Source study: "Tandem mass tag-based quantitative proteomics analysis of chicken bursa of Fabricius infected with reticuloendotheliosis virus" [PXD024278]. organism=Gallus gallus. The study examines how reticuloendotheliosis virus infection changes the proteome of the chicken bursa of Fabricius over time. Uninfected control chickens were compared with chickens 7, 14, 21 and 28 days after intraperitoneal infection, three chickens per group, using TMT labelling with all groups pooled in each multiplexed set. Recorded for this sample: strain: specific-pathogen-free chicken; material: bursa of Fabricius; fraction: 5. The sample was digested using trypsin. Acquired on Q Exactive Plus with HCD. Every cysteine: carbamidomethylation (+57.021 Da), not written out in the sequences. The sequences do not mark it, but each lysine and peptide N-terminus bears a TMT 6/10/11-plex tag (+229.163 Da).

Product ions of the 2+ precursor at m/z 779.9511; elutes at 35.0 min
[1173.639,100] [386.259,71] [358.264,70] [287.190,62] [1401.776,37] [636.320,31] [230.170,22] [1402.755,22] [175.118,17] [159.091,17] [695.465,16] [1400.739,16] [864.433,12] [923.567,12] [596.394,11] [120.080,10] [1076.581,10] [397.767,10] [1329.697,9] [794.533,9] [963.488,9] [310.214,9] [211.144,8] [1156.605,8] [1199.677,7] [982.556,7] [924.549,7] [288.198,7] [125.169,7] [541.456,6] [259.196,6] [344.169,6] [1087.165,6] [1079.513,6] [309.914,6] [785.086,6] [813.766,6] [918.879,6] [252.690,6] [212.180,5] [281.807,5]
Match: GVPLVVEAFGWR
Certainty: almost certain
Calculated monoisotopic mass: 1557.8870 Da
Precursor mass error: +0.4 ppm
Backbone bonds with an ion: 8 of 11
From protein: Phosphoenolpyruvate carboxykinase [GTP], mitochondrial (PCK2, P21642)
Order taken from the database: A8-W11
Fragment annotation: 175.12 is y(1)+; 636.32 is y(5)+; 864.43 is y(7)+; 963.49 is y(8)+; 1076.58 is y(9)+; 1173.64 is y(10)+; 287.19 is b(1)+; 386.26 is b(2)+; 596.39 is b(4)+; 695.47 is b(5)+; 794.53 is b(6)+; 923.57 is b(7)+; 344.17 is y(2)-NH3+; 1156.61 is y(10)-NH3+; 259.20 is a(1)+; 358.26 is a(2)+; 211.14 is int. PL; 310.21 is int. VPL; 120.08 is imm F; 159.09 is imm W; 230.17 is tag ion